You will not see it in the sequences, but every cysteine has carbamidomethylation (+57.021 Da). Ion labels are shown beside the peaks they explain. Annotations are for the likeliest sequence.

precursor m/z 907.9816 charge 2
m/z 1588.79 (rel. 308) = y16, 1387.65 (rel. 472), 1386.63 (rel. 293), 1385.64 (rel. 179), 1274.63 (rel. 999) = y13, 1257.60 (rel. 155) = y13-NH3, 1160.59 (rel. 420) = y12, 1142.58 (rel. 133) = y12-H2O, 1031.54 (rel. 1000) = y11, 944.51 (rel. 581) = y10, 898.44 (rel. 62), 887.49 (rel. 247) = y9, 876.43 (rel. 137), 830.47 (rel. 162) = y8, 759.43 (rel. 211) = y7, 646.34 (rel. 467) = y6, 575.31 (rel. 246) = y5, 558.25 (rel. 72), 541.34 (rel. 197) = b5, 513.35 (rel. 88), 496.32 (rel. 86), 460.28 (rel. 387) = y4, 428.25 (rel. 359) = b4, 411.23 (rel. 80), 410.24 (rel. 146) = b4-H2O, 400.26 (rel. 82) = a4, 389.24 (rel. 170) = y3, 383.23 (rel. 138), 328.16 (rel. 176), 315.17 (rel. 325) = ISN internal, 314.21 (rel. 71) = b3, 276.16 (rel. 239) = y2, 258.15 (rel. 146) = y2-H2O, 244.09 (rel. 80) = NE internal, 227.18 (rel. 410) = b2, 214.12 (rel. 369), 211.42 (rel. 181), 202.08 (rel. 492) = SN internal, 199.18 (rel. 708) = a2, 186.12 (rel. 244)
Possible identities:
1) LISNINESGGAIADAIEK	high
Modified residues: none | Formula: C77H131N21O29 | Matched intensity: 77% | Bond coverage: 15 of 17 | Protein: Kinesin (BruAb1_1029, Q57DA5) | Protein positions: 386-403 | Neutral mass: 1813.949 Da | Residues the ladder does not order: E17-K18

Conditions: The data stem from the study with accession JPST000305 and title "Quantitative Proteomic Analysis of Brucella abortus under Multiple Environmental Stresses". The sample was sourced from Brucella abortus. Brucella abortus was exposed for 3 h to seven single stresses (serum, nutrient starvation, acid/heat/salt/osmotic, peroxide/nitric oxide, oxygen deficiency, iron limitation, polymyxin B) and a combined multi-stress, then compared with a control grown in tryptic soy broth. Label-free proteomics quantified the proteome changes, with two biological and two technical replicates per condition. The sample: strain: 104-M; material: cells. The protein sample was treated with trypsin for digestion. Instrument used: Q Exactive.